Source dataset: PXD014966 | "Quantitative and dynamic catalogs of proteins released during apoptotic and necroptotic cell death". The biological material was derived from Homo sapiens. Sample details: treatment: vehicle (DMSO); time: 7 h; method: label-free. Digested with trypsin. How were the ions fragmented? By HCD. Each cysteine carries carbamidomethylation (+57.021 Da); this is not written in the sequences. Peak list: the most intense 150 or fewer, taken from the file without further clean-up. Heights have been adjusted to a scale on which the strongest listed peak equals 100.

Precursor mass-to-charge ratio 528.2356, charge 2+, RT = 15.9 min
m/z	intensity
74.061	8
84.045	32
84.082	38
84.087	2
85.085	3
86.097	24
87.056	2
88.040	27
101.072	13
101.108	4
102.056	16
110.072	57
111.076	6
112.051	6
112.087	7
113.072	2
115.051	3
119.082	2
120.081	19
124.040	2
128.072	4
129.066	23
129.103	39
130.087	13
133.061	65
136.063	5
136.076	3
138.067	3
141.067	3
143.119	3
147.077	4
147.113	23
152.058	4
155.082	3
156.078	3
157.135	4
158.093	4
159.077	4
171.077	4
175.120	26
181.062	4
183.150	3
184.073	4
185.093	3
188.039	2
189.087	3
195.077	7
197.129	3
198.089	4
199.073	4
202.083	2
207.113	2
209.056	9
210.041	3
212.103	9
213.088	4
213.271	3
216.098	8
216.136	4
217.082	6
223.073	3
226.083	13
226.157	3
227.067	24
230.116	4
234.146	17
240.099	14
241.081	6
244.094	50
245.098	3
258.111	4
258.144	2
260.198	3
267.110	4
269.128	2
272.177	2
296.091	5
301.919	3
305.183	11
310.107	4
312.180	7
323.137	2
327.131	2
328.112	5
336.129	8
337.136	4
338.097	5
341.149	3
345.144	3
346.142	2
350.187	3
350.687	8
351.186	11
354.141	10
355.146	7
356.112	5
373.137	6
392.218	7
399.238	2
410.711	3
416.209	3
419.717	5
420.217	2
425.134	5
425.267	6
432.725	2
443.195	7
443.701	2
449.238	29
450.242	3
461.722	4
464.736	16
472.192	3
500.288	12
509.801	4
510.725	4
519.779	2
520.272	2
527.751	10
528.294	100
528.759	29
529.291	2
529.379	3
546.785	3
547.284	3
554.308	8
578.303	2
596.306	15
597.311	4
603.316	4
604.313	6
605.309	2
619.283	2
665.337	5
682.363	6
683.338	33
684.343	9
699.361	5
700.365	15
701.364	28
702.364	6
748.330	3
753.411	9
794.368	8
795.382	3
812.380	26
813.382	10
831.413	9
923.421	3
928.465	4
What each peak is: y1 147.113; y2 234.146; y3 305.183; y4 392.218; y5 449.238; y6 596.306; y7 683.338; y8 812.380; b2 244.094; b3 373.137; y1-18 129.103; y1-17 130.087; y2-18 216.136; y8-18 794.368; y9-17 923.421; y9-18(2+) 461.722; b2-18 226.083; b2-17 227.067; b3-17 356.112; a1 88.040; a2 216.098; a3 345.144; imm(E-18) 84.045; imm(K-17) 84.082; imm(Q) 101.072; imm(K) 101.108; imm(E) 102.056; imm(F) 120.081; imm(K-17)+i 85.085; b2+i 245.098; y5+i 450.242; y6+i 597.311; y7+i 684.343; y8+i 813.382
First choice: DQESFGSASK 99%
Molecular formula: C43H66N12O19
Calculated mass: 1054.4567 Da
Mass error: -0.1 ppm
Intensity explained: 38%
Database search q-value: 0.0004
Precursor neutral mass: 1054.457 Da
Order not shown by the fragments: D1-Q2